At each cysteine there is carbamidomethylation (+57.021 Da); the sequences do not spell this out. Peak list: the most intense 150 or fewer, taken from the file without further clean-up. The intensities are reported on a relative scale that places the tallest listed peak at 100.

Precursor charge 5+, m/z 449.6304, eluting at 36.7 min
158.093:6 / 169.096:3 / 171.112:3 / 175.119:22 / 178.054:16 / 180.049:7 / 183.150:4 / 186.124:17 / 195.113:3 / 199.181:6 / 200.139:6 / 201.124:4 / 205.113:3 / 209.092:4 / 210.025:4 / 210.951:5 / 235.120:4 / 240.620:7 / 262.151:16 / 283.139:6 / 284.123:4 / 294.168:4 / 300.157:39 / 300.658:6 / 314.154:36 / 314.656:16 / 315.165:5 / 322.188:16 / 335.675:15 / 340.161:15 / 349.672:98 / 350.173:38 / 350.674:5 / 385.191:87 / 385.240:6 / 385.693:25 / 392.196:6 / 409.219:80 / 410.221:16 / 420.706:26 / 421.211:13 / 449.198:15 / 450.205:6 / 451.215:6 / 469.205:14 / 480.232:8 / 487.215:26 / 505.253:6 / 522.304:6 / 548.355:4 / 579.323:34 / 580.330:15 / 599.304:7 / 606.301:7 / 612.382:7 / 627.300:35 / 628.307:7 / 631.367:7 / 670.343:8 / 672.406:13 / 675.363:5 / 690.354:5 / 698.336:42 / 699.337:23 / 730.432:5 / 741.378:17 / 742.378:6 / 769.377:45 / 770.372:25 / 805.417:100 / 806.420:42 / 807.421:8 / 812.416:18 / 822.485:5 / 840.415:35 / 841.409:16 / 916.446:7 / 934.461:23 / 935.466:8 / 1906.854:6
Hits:
- RHEGFAAALGDGKEPEGIFSR (prob. 0.99)
Modifications: none | Monoisotopic mass: 2243.1083 Da | Precursor error: +3.2 ppm | Matched intensity: 78% | Bond coverage: 13 of 20 | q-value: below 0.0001 | Taxon: Homo sapiens | Observed mass: 2243.116 Da
Peak annotations:
  158.09 y1-NH3
  171.11 LG internal
  175.12 y1
  186.12 GK internal
  205.11 y3++
  240.62 b4++
  262.15 y2
  284.12 PEG internal
  294.17 b2
  300.16 EGI internal
  314.15 b5++
  314.66 b5++ M+1
  315.17 GKE internal
  349.67 b6++
  350.17 b6++ M+1
  350.67 b6++ M+2
  385.19 b7++
  385.69 b7++ M+1
  392.20 y3-NH3
  409.22 y3
  410.22 y3 M+1
  420.71 b8++
  421.21 b8++ M+1
  480.23 b4
  522.30 y4
  579.32 y5
  580.33 y5 M+1
  599.30 a5
  627.30 b5
  628.31 b5 M+1
  670.34 a6
  690.35 y6-H2O
  698.34 b6
  699.34 b6 M+1
  741.38 a7
  742.38 a7 M+1
  769.38 b7
  805.42 y7
  806.42 y7 M+1
  807.42 y7 M+2
  812.42 a8
  840.42 b8
  916.45 y8-H2O
  934.46 y8
  935.47 y8 M+1

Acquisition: The sample derives from Homo sapiens. The proteins underwent trypsin digestion. Mass spectrometer Q Exactive HF, fragmentation HCD.